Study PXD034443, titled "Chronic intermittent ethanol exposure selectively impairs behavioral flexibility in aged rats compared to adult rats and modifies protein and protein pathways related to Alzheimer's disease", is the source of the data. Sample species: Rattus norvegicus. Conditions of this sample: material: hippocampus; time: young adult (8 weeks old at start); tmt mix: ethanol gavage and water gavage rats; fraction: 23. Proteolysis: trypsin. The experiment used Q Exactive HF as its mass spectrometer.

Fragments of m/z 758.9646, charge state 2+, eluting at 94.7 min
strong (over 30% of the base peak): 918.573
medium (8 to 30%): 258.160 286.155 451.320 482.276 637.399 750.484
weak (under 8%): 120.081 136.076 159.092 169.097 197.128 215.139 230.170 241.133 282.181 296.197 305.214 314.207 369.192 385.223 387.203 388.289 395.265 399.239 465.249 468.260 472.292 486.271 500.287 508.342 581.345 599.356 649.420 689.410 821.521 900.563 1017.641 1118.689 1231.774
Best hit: WVITVPAIWK[TMTpro] (80%); or WVLTVPAIWK[TMTpro] (20%)
The I/L forms fit the peaks equally well.
Fragment assignments (first sequence):
918.57: y5+
637.40: y2+
286.16: b2+
482.28: b4-H2O+
258.16: a2+
451.32: y1+
750.48: y3+
468.26: PAIW internal
296.20: VIT-H2O internal
500.29: b4+
581.35: b5-H2O+
159.09: imm. W
1017.64: y6+
1118.69: y7+
821.52: y4+
399.24: b3+
169.10: PA internal
282.18: PAI internal
1231.77: y8+
197.13: VP internal
314.21: VIT internal
215.14: IT internal
599.36: b5+
472.29: a4+
305.21: whole tag